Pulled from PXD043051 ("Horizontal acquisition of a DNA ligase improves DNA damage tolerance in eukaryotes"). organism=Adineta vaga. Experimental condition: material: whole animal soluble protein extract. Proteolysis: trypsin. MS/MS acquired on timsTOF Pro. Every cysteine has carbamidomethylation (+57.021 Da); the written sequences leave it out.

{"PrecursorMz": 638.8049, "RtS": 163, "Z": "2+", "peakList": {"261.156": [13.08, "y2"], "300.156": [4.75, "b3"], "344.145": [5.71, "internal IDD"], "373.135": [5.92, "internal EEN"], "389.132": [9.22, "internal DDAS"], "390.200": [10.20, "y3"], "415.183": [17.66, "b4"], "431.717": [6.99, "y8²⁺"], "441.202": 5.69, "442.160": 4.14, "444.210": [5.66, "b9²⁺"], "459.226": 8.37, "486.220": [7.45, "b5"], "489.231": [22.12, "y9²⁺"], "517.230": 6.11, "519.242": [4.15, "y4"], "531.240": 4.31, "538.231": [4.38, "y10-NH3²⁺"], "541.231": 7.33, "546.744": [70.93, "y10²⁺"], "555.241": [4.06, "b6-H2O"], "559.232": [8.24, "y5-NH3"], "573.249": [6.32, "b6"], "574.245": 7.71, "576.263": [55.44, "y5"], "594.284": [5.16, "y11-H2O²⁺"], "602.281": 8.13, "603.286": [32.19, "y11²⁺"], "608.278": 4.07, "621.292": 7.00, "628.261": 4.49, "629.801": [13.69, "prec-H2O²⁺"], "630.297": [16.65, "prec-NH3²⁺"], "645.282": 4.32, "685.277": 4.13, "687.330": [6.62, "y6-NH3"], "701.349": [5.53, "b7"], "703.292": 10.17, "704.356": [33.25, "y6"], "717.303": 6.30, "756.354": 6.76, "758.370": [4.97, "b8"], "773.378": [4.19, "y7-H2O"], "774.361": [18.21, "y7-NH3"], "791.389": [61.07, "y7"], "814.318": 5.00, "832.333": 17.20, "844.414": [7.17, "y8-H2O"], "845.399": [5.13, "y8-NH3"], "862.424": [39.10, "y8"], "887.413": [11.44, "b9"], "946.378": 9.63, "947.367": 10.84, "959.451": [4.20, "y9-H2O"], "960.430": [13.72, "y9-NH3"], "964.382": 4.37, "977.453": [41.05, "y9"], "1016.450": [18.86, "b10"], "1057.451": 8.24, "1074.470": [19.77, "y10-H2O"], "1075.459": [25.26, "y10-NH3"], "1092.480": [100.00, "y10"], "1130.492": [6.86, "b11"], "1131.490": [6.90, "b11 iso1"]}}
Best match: AIDDASKGEENK (prob. 99%)
Elemental formula: C51H85N15O23 | Calculated mass: 1275.5943 Da | Intensity explained: 83% | Cleavages seen: 11 of 11 | Neutral mass: 1275.595 Da